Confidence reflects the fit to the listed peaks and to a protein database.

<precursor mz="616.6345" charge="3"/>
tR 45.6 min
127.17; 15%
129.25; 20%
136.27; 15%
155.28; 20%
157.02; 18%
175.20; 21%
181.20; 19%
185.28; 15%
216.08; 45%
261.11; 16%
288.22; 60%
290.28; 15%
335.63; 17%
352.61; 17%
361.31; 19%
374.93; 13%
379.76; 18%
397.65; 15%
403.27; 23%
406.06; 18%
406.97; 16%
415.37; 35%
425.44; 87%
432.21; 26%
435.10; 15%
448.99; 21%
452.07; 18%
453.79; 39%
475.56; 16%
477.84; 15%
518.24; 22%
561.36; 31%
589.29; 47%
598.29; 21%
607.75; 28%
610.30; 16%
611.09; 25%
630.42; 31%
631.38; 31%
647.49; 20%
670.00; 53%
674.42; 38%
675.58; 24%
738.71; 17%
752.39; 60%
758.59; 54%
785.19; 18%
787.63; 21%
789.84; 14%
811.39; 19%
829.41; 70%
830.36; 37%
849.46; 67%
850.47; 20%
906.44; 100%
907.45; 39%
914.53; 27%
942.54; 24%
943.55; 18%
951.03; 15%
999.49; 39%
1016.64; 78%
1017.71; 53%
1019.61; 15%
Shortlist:
1. TRQEDQALGPYADDLR | 99%
Elemental formula: C77H122N24O29
Monoisotopic mass: 1846.8810 Da
Error: +0.4 ppm
Cleavages seen: 11 of 15
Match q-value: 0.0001
Residues whose order the peaks leave open: T1-D5
Marked peaks: y8 at 906.44, y7++ at 425.44, b7 at 829.41, y7 at 849.46, y6 at 752.39, y2 at 288.22, y5 at 589.29, y8++ at 453.79, y8 iso1 at 907.45, b9 at 999.49, b7 iso1 at 830.36, b7++ at 415.37, b11++ or b5 at 630.42, b8 at 942.54, y3 at 403.27, y4 at 518.24, y1 at 175.20, y7 iso1 at 850.47, b7-H2O at 811.39, b8 iso1 at 943.55, b6++ at 379.76, y11++ at 610.30, y9 at 1019.61

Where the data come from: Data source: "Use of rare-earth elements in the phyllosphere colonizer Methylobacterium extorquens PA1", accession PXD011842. Sampled organism(s): Methylorubrum extorquens PA1. The sample: strain: PA1; material: bacterial cells; setting: in planta (Arabidopsis thaliana phyllosphere). The sample was digested using trypsin. Run on Orbitrap Fusion, fragmented with HCD. Fragments were measured at unit resolution, so match them within 0.5 m/z.